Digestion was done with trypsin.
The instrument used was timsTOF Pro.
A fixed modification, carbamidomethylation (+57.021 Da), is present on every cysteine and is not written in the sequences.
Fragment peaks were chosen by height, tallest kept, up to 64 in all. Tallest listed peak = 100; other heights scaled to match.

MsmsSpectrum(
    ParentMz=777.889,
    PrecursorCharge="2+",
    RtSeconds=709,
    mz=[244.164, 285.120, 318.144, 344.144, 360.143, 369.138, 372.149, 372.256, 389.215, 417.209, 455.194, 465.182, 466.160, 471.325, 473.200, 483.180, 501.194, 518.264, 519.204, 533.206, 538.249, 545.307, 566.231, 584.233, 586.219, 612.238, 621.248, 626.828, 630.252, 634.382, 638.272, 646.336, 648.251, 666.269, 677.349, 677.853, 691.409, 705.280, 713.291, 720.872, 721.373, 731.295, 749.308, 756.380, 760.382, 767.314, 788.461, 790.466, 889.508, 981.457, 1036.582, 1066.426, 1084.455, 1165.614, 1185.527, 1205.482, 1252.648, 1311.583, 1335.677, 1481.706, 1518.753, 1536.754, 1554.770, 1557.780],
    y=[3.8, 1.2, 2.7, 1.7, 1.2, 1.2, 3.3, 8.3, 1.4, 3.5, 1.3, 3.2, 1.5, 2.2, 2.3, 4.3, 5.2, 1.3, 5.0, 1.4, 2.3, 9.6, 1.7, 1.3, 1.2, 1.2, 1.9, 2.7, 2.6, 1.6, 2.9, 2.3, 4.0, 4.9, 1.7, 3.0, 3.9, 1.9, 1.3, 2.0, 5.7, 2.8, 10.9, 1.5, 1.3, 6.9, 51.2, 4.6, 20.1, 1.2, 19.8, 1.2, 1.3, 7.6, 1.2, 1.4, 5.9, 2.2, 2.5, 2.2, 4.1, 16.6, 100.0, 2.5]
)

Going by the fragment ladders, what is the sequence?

At charge 2+, a precursor m/z of 777.889 gives a neutral mass of 1553.763 Da.

y series read C-terminus first; origin at water plus a proton (19.018):
y2 244.164: +225.146 = a gap, perhaps K + P
y3 372.256: +128.092 = K
y4 471.325: +99.069 = V
y5 634.382: +163.057 = Y
y6 691.409: +57.027 = G
y7 788.461: +97.052 = P
y8 889.508: +101.047 = T
y9 1036.582: +147.074 = F
y10 1165.614: +129.032 = E
y11 1252.648: +87.034 = S
From the final y ion to the whole peptide (MH+): 302.12 = a stretch of undetermined residues

Take a proton (1.007) as the start and read the b series from the N-terminus:
b 519.204: +518.197 = a stretch of undetermined residues
b 666.269: +147.065 = F
b 767.314: +101.045 = T
b 1084.455: +317.141 = a stretch of undetermined residues

What the steps support is [302.12 Da]SEFTPGYVK[225.146 Da]; they leave the rest open.

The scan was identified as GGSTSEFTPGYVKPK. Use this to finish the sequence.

The gap of 302.12 is GGST, calculated 302.123.
The gap of 225.146 is PK, calculated 225.148.
Total: 1553.773 Da calculated, 1553.763 Da from the precursor.

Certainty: high
Peak labels: 1554.770 [precursor]; 788.461 [y7]; 889.508 [y8]; 1036.582 [y9]; 749.308 [b8-18]; 545.307 [internal PGYVK]; 372.256 [y3]; 1165.614 [y10]; 767.314 [b8]; 1252.648 [y11]; 501.194 [b6-18]; 519.204 [b6]; 666.269 [b7]; 648.251 [b7-18]; 691.409 [y6]; 244.164 [y2]; 417.209 [internal PGYV]; 372.149 [b5-18]; 638.272 [a7]; 318.144 [internal PGY]; 626.828 [y11^2+]; 1335.677 [y12-18]; 471.325 [y4]; 720.872 [y13^2+]; 677.349 [y12^2+]; 634.382 [y5]; 1084.455 [b11]; 285.120 [b4-18]